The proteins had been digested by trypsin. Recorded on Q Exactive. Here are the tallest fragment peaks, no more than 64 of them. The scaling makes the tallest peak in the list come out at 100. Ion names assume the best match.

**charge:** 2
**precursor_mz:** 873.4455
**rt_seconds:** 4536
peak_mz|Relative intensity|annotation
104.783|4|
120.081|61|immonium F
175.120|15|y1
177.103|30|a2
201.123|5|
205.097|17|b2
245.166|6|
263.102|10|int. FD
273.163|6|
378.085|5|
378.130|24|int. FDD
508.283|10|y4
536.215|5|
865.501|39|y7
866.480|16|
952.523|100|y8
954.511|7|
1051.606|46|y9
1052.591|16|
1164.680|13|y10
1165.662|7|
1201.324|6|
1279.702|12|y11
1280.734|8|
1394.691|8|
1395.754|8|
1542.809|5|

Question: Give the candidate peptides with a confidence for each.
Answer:
#1 GFFDDLVSPFLGLYR (confidence 99%)

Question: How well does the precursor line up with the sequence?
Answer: m/z (calc) = 873.4485; error = -3.4 ppm.